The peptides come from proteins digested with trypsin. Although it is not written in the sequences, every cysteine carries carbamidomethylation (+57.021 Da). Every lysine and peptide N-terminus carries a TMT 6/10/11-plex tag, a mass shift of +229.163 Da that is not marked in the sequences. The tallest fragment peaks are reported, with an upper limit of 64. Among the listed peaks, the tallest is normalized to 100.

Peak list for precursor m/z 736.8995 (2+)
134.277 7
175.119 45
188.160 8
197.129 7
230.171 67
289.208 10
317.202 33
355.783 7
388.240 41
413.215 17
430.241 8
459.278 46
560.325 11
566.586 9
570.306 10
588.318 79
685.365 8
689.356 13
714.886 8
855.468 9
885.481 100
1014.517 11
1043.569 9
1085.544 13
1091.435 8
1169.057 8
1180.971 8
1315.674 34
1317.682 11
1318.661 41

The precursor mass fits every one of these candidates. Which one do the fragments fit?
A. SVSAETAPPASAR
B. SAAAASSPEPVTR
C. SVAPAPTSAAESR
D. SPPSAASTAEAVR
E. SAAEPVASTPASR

E, peptide SAAEPVASTPASR. Series b and y, matched ions: 2 for A, 6 for B, 2 for C, 2 for D and 13 for E.

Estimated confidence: 0.99
What each peak is:
y1: 175.119
internal PV: 197.129
tag ion: 230.171
a1: 289.208
b1: 317.202
b2: 388.240
y4-NH3: 413.215
y4: 430.241
b3: 459.278
a4: 560.325
b4-H2O: 570.306
b4: 588.318
b5: 685.365
y7: 689.356
b7: 855.468
y9: 885.481
y10: 1014.517
b9: 1043.569
y11: 1085.544